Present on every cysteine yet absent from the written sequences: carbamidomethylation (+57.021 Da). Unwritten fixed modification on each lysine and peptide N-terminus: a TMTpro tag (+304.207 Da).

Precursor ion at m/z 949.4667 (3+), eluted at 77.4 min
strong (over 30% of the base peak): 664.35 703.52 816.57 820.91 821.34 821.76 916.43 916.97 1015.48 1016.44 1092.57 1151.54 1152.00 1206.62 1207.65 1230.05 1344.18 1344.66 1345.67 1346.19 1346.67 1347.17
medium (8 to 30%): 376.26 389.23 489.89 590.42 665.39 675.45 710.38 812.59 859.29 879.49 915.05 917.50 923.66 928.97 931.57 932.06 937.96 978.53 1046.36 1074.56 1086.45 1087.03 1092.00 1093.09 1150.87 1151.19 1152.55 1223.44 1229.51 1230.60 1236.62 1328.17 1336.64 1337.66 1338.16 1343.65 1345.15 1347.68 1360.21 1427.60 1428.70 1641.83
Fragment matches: 376.26 = b1 | 389.23 = y3 | 664.35 = y5 | 665.39 = y5 iso1 | 675.45 = b4 | 710.38 = b10^2 | 820.91 = y14^2 | 859.29 = b13^2 | 916.43 = y7 | 1015.48 = y8 | 1016.44 = y8 iso1 | 1086.45 = y18^2 | 1092.00 = b17^2 | 1151.19 = y19^2 | 1206.62 = b8 | 1207.65 = b8 iso1 | 1230.05 = b19^2 | 1336.64 = b21^2 | 1427.60 = y12 | 1428.70 = y12 iso1
Possible identities: {"AVAEWMVDGRPSLDVHDCDLTR": "99%"}
Elemental formula: C115[13C]7H193N33[15N]2O39S2 | Precursor error: -1.0 ppm | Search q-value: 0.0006

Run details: The origin of the sample is Streptomyces formicae. Sample conditions: material: whole-cell biomass; medium: SFM agar; time: 5 days growth. The proteins had been digested by trypsin. Precursors were fragmented using CID; instrument: Orbitrap Eclipse. MS2 resolution: low (0.5 m/z tolerance).